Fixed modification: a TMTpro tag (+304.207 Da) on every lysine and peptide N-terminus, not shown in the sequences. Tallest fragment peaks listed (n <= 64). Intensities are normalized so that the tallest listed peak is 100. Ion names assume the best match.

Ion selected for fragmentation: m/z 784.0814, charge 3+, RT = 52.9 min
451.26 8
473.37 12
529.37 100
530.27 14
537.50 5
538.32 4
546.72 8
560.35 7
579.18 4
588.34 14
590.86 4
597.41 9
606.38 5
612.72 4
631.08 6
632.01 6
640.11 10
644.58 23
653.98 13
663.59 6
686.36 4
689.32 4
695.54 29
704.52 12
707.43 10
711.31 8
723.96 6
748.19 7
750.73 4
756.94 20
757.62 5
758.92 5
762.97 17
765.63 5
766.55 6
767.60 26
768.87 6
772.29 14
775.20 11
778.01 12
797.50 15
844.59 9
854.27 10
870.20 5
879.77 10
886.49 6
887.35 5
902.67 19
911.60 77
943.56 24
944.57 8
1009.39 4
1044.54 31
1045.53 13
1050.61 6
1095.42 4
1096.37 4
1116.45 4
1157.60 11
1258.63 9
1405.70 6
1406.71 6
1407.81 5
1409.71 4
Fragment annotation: 529.37: y5 | 757.62: y7 | 886.49: y8 | 943.56: y9 | 1044.54: y10 | 1157.60: y11 | 1258.63: y12 | 1405.70: y13 | 606.38: b3 | 707.43: b4 | 844.59: b5 | 473.37: b6++ | 546.72: b7++ | 597.41: b8++ | 653.98: b9++ | 704.52: b10++ | 797.50: b12++ | 854.27: b13++ | 911.60: b14++ | 588.34: b3-H2O | 689.32: b4-H2O | 695.54: b10-H2O++ | 723.96: b11-H2O++ | 902.67: b14-H2O++ | 530.27: y5 isotope | 944.57: y9 isotope | 1045.53: y10 isotope | 1406.71: y13 isotope
Sequences that fit:
1. TTVTHTM[Oxidation]TLTGEIDPVTGR (99%)
Chemical formula: C93[13C]7H169N25[15N]2O35S; Theoretical neutral mass: 2349.2171 Da; Explained intensity: 63%; Cleavages seen: 12 of 18; Source protein: Protein 4.1 homolog (cora, Q9V8R9); Protein's organism: Drosophila melanogaster; Order not fixed by the main ion series: T1-V3, P15-R19

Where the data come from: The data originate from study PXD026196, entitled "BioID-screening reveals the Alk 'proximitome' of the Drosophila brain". Organism: Drosophila melanogaster. Sample details: material: larval brain; extract: streptavidin pull-down of biotinylated proteins. The sample was digested using trypsin. Spectra from Orbitrap Fusion Lumos, fragmentation method CID. Fragment tolerance: 0.5 m/z.